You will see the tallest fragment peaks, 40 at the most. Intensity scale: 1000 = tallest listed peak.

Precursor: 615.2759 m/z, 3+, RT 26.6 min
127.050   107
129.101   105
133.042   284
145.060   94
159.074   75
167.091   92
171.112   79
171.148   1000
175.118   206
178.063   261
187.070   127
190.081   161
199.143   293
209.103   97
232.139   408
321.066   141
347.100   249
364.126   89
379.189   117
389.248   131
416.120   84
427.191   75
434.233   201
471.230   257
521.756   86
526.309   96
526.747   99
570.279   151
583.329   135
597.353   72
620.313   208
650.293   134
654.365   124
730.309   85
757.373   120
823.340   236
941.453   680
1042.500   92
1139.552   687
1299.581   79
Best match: VVGEC(cam)C(cam)PTPSHWSATR
Certainty: 0.99
Molecular formula: C77H118N24O25S2
Monoisotopic mass: 1842.8141 Da
Precursor error: -4.5 ppm
Backbone bonds with an ion: 10 of 15
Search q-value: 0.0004
From protein: Multifunctional protein CAD (CAD, P27708)
Taxon: Homo sapiens
Observed mass: 1842.806 Da
Assigned peaks: {"C(cam) immonium": 133.04, "int. SA": 159.07, "a2": 171.15, "y1": 175.12, "int. GE": 187.07, "b2": 199.14, "int. C(cam)C(cam)": 321.07, "int. GEC(cam)": 347.10, "y6(2+)": 379.19, "y4": 434.23, "y8(2+)": 471.23, "y9(2+)": 521.76, "y10(2+)": 570.28, "y5": 620.31, "y11(2+)": 650.29, "y12(2+)": 730.31, "y6": 757.37, "y14(2+)": 823.34, "y8": 941.45, "y9": 1042.50, "y10": 1139.55, "y11": 1299.58}

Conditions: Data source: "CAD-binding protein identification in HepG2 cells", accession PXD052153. The sample is from Homo sapiens. Enzyme used for proteolysis: trypsin. Instrument: Q Exactive, HCD.